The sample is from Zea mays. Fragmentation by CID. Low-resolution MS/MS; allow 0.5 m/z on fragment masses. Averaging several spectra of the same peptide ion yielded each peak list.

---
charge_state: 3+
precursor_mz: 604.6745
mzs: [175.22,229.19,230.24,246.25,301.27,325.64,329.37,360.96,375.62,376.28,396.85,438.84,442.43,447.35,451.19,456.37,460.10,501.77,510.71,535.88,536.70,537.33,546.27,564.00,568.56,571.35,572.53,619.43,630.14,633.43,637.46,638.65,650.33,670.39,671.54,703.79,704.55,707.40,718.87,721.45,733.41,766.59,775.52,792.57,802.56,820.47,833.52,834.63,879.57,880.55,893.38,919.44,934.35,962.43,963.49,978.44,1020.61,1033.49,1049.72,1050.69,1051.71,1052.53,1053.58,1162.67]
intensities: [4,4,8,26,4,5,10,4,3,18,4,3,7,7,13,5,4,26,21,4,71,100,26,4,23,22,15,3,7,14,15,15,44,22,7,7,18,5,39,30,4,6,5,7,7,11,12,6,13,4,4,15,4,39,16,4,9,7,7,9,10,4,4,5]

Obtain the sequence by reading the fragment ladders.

Precursor (3+) at m/z 604.6745: neutral mass 1811.002 Da.

Start at 19.018 (water plus a proton) and follow the y series from the C-terminus:
y1 376.28: +357.26 = K(+229.16)
y3 650.33: +274.05 = a gap consistent with H + H
y4 721.45: +71.12 = A
y6 893.38: +171.93 = possibly A + T, or D + G
MH+ - last y ion: 918.63 = a stretch that the mass alone does not identify

b ladder, read from the N-terminal end, beginning with a proton (1.007):
b2 456.37: +455.36 = possibly E + P, or L/I + L/I, after taking off the terminal +229.16
b3 619.43: +163.06 = Y
b ion 733.41: +113.98 = a gap consistent with N, or G + G
b ion 820.47: +87.06 = S
b ion 919.44: +98.97 = V
b ion 1020.61: +101.17 = T
b ion 1162.67: +142.06 = a gap consistent with A + A
Final b -> MH+ less water: 631.33 = a stretch that the mass alone does not identify

Between the cleavages of b 1020.61 and y 721.45, by the precursor mass: 70.96 = A

What the steps support is <455.36>Y<113.98>SVTAA<274.05>K(tmt); they leave the rest open.

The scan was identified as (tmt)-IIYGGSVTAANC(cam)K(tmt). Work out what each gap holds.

(tmt)-II accounts for the 455.36 gap (calc. 455.331).
GG accounts for the 113.98 gap (calc. 114.043).
NC(cam) accounts for the 274.05 gap (calc. 274.074).
Whole peptide: calculated 1811.002 Da, measured 1811.002.

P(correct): 0.99
Labelled peaks: 376.28 y1, 650.33 y3, 325.64 y3 2+, 721.45 y4, 396.85 y5 2+, 893.38 y6, 447.35 y6 2+, 456.37 b2, 619.43 b3, 733.41 b5, 820.47 b6, 919.44 b7, 1020.61 b8, 510.71 b8 2+, 546.27 b9 2+, 1162.67 b10, 718.87 b12 2+, 802.56 b6-H2O, 451.19 b7-H2O 2+, 501.77 b8-H2O 2+, 537.33 b9-H2O 2+